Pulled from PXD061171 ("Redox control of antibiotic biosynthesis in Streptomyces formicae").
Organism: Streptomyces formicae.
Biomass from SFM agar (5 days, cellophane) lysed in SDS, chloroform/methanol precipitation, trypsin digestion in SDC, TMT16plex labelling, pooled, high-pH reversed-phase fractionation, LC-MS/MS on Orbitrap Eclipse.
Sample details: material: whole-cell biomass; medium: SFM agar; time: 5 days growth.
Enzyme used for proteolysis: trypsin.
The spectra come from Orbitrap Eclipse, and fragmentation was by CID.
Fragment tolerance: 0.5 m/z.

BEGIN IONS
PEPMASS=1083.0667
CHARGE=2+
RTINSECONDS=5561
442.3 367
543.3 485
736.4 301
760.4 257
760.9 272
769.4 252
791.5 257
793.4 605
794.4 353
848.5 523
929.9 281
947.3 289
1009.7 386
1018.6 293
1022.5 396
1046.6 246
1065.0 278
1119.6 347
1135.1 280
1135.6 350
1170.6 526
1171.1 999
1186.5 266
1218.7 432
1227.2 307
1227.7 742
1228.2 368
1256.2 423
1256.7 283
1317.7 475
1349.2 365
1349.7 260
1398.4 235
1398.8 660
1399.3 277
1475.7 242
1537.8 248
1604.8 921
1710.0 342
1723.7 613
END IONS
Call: [Acetyl]-TYPTAGSGAVVTGLGTFTPLGR - strong, 90%
Chemical formula: C97H153N25O31; Backbone bonds with an ion: 10 of 21; Protein: 3-oxoacyl-[acyl-carrier-protein] synthase 2 (KY5_6718, A0A291QJQ2); Organism: Streptomyces formicae; Observed mass: 2164.119 Da; Order taken from the database: T1-Y2, P3-A9, G13-L14, P19-R22
Annotation:
- 1604.8: b17-H2O
- 1723.7: b18
- 848.5: y8
- 543.3: y5
- 1317.7: y13
- 1218.7: y12
- 442.3: y4
- 1119.6: y11
- 1018.6: y10
- 947.3: b10
- 929.9: y20++
- 1186.5: b13-H2O
- 791.5: y7
- 1046.6: b11
- 1475.7: b16